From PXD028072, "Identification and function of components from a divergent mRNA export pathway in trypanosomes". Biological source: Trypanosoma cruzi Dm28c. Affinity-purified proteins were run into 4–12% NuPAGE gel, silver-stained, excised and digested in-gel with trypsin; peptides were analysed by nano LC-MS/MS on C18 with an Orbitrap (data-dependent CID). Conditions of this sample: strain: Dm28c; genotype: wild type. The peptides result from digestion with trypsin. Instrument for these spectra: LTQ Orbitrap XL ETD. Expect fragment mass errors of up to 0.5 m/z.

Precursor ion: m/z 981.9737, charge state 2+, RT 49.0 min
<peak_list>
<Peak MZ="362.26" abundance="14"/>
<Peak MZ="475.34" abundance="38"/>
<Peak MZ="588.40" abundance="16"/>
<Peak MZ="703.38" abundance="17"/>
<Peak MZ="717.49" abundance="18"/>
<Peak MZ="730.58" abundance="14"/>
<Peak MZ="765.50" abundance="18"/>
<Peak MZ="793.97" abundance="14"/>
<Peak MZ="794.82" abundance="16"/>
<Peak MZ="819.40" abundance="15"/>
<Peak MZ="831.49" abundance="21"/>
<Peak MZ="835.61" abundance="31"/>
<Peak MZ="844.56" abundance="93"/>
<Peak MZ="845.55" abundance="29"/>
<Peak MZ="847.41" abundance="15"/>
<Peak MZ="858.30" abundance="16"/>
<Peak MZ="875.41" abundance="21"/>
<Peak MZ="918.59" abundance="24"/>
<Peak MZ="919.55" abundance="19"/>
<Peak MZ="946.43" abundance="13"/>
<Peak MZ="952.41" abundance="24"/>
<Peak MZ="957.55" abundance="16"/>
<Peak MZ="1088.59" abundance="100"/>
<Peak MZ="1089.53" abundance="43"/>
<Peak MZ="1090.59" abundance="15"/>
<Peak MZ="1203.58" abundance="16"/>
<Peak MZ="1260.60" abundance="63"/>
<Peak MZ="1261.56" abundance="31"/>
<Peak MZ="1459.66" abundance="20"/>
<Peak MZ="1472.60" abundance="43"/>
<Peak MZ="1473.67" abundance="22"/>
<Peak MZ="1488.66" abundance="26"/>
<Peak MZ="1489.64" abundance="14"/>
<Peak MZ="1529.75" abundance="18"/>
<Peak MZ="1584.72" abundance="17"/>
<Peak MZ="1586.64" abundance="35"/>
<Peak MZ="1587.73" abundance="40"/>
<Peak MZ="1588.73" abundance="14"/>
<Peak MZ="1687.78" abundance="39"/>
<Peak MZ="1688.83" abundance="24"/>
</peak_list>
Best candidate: FQTGGPDGDLGSNEILQSK
Conf.: 99%
Modified residues: none | Source protein: Glutamate dehydrogenase (TCDM_03103, V5B4M0) | Protein positions: 645-663 | Protein's organism: Trypanosoma cruzi | Precursor neutral mass: 1961.933 Da
Fragment annotation:
362.26 y3
475.34 y4
588.40 y5
717.49 y6
831.49 y7
918.59 y8
1088.59 y10
1203.58 y11
1260.60 y12
1472.60 y14
1529.75 y15
765.50 y15 2+
1586.64 y16
793.97 y16 2+
1687.78 y17
844.56 y17 2+
703.38 b7
875.41 b9
1488.66 b15
957.55 y9-H2O
835.61 y17-H2O 2+
858.30 b9-NH3
1584.72 b16-NH3
847.41 a9
1089.53 y10 13C
1261.56 y12 13C
1473.67 y14 13C
1489.64 b15 13C
1587.73 y16 13C
1688.83 y17 13C